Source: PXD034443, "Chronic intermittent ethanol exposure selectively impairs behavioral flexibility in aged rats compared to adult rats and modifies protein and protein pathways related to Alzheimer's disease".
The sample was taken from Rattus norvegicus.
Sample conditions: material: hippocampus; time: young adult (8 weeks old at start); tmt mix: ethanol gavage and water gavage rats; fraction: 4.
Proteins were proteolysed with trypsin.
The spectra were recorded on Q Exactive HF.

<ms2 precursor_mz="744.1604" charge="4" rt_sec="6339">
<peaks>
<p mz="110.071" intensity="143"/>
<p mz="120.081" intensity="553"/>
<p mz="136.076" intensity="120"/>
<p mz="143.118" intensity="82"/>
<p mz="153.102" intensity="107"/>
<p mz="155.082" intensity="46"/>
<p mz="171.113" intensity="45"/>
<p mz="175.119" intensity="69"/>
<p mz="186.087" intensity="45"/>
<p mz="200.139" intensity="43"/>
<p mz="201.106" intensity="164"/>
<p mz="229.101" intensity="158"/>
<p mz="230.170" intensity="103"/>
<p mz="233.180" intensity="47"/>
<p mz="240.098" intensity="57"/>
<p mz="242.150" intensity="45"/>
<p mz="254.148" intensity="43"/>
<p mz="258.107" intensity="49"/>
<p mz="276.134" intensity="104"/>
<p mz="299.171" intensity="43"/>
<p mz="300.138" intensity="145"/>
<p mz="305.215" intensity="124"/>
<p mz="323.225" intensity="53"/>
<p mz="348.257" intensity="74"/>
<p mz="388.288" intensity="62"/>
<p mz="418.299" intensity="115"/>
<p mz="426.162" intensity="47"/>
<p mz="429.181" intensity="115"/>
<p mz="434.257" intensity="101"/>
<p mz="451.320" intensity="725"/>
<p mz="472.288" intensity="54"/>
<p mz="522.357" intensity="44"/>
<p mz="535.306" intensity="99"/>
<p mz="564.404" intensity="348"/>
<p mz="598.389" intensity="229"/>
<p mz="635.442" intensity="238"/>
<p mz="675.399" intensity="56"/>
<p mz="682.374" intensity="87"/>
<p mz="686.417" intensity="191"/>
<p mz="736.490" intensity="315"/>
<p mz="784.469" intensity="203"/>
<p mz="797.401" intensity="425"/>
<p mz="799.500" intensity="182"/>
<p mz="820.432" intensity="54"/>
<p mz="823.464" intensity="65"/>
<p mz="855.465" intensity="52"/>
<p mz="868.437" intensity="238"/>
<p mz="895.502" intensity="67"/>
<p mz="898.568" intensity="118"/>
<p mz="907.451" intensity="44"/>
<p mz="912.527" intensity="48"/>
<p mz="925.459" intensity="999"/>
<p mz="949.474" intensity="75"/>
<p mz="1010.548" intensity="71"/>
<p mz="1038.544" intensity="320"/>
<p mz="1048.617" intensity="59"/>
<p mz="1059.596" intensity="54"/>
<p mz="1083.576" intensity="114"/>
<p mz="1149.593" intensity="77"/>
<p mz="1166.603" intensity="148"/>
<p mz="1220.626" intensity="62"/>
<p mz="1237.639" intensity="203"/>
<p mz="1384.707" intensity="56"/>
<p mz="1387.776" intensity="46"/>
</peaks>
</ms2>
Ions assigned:
  451.320 y1
  564.404 y2
  635.442 y3
  736.490 y4
  434.257 b1
  535.306 b2
  682.374 b3
  797.401 b4
  868.437 b5
  925.459 b6
  1038.544 b7
  1166.603 b8
  1237.639 b9
  1384.707 b10
  907.451 b6-H2O
  1010.548 a7
  143.118 int(GL-CO)
  171.113 int(GL)
  186.087 int(AN)
  240.098 int(QE-H2O)
  242.150 int(LQ)
  258.107 int(QE)
  276.134 int(FQ)
  299.171 int(GLQ)
  120.081 imm. F
  305.215 whole tag
First choice: [TMTpro]-ETFDAGLQAFQQEGIANITALK[TMTpro]
Chance of being right: 99%
Molecular formula: C121[13C]14H215N29[15N]4O41; Share of listed intensity explained: 61%; Backbone bonds with an ion: 14 of 21; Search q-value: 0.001